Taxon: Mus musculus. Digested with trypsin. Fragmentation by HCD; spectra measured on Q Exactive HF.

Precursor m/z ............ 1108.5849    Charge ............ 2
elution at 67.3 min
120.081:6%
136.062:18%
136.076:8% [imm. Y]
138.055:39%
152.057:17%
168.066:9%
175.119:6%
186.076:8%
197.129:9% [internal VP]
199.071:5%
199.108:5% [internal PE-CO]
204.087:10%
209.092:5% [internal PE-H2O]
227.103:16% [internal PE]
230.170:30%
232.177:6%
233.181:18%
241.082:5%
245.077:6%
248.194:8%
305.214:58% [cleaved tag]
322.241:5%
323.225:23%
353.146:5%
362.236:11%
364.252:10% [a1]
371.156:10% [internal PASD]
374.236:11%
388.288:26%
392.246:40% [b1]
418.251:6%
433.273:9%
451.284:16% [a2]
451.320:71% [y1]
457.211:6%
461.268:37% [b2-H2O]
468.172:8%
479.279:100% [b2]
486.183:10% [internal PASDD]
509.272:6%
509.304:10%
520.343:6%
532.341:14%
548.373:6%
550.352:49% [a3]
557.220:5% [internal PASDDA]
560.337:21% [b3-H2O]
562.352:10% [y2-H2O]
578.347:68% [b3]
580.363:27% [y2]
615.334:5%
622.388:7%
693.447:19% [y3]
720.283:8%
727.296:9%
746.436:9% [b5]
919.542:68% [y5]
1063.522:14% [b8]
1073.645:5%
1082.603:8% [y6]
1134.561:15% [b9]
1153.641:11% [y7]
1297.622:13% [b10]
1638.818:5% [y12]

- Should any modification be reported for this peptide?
  The answer is yes: a TMTpro tag on the N-terminus and a TMTpro tag on K15.

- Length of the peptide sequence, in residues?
  Length: 15 residues.

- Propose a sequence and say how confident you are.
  {"[+304.2071]-SSVPASDDAYPEIEK[+304.2071]": "99%"}

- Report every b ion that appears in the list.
  b1, b2, b3, b5, b8, b9 and b10.

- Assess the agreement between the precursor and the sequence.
  The expected m/z is 1108.5825, making the error +2.1 ppm.

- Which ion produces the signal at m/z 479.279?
  m/z 479.279 is b2: the first 2 residues (SS), charge 1+.

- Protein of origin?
  PTTG2 (Pttg2, Q3Y5K5), residues 102 to 116.